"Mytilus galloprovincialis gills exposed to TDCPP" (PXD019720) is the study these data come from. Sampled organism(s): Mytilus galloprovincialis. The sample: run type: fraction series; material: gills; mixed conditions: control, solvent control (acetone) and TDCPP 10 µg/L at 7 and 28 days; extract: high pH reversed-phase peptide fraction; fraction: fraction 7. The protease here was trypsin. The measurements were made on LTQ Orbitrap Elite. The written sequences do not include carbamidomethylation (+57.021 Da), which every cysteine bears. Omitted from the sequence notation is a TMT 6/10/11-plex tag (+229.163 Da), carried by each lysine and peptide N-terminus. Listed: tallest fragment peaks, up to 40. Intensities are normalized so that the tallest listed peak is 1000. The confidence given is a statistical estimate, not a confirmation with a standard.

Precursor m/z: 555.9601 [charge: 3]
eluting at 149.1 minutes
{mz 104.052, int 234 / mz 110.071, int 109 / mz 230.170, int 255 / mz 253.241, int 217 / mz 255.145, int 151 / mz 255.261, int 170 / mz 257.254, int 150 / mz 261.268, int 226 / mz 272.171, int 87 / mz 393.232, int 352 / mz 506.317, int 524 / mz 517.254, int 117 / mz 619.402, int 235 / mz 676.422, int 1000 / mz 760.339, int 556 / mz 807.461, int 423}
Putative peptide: YIIGMVNENMPR 99%
Modifications: only the fixed ones | Formula: C70[13C]4H121N18[15N]O20S2 | Calculated mass: 1664.8581 Da | Precursor error: +0.2 ppm | Intensity explained: 82% | Protein match: Acetyl-CoA hydrolase (MGAL_10B032800, A0A8B6EXG2) | Position in protein: 949-960 | Taxon: Mytilus galloprovincialis | Stretches of unproven order: N7-E8, N9-M10, P11-R12
Fragment annotation: 272.171 [y2]; 517.254 [y4]; 760.339 [y6]; 393.232 [b1]; 506.317 [b2]; 619.402 [b3]; 676.422 [b4]; 807.461 [b5]; 255.145 [y2-NH3]; 104.052 [immonium M]; 230.170 [tag ion]